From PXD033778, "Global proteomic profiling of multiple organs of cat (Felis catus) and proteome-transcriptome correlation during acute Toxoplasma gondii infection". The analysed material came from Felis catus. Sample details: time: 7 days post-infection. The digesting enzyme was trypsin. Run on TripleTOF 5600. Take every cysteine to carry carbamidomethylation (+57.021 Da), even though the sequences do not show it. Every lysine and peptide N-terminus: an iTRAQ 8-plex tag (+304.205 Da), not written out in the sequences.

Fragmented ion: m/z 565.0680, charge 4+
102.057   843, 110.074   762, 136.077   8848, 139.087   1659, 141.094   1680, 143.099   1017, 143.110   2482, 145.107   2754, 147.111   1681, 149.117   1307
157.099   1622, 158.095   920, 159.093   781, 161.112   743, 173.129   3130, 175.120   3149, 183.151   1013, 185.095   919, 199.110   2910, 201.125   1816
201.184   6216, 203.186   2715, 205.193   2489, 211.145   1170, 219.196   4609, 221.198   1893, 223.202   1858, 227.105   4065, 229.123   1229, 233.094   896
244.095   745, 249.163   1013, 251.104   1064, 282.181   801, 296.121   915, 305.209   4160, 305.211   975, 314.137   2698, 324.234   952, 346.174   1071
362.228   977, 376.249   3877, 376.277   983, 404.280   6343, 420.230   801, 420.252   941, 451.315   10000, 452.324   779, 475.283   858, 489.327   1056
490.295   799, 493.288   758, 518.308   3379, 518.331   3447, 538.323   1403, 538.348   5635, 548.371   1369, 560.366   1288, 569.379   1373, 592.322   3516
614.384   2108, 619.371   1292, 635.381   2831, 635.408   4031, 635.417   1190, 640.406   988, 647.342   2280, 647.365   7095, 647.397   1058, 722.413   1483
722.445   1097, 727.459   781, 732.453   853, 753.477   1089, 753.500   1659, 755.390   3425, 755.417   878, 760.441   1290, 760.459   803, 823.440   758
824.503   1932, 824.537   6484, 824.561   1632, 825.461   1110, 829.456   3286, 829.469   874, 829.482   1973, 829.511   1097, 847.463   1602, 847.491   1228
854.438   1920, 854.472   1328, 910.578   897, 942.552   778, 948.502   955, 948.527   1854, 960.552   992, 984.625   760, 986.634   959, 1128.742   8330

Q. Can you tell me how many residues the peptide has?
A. It has 15 residues.

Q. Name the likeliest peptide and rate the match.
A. VNELSLYSVPESPSK
Probability: 99%

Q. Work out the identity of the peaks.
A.
m/z 136.077: imm(Y)
m/z 305.211: intact tag
m/z 404.280: b1
m/z 451.315: y1
m/z 518.331: b2
m/z 538.348: y2
m/z 619.371: a3
m/z 635.408: y3
m/z 647.365: b3
m/z 722.445: y4
m/z 732.453: a4
m/z 760.459: b4
m/z 829.469: b5-H2O
m/z 847.491: b5
m/z 942.552: b6-H2O
m/z 948.527: y6
m/z 960.552: b6